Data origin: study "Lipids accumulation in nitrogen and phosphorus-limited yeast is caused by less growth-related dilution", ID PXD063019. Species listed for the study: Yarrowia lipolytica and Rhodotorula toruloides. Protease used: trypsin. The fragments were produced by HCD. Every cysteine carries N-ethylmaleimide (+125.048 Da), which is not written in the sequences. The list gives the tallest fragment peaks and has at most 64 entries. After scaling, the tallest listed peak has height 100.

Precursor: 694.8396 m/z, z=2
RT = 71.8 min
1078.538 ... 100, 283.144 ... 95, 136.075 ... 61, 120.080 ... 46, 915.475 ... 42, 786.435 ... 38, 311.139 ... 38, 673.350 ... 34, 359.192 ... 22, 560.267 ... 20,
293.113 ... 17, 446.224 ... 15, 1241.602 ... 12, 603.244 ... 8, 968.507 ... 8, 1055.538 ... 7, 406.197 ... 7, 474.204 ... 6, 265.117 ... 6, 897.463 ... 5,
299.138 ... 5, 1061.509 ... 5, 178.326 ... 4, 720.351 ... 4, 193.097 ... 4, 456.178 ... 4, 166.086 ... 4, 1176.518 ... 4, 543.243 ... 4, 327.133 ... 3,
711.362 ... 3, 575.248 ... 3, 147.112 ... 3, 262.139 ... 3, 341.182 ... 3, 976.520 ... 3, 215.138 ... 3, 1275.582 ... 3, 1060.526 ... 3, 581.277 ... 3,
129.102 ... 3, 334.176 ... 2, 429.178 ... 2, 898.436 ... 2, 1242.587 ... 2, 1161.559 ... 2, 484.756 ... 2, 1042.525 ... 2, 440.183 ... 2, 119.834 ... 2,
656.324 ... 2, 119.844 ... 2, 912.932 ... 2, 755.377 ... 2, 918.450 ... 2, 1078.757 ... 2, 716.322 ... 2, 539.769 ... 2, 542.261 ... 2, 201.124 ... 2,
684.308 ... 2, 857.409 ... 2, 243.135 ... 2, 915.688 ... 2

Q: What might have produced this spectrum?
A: FYYEILNSPDK - near certain

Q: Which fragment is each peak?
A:
* 120.080 = Imm-F
* 129.102 = y1-H2O
* 136.075 = Imm-Y
* 147.112 = y1
* 215.138 = int(EI-CO)
* 243.135 = int(EI)
* 262.139 = y2
* 265.117 = int(YE-CO)
* 283.144 = a2
* 293.113 = int(YE)
* 299.138 = int(YY-CO)
* 311.139 = b2
* 327.133 = int(YY)
* 341.182 = y3-H2O
* 359.192 = y3
* 406.197 = int(YEI)
* 446.224 = y4
* 456.178 = int(YYE)
* 474.204 = b3
* 539.769 = y9²⁺
* 542.261 = y5-H2O
* 543.243 = y5-NH3
* 560.267 = y5
* 575.248 = a4
* 603.244 = b4
* 656.324 = y6-NH3
* 673.350 = y6
* 716.322 = b5
* 786.435 = y7
* 897.463 = y8-H2O
* 915.475 = y8
* 1060.526 = y9-H2O
* 1061.509 = y9-NH3
* 1078.538 = y9
* 1241.602 = y10

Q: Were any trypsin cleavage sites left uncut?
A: No missed cleavages.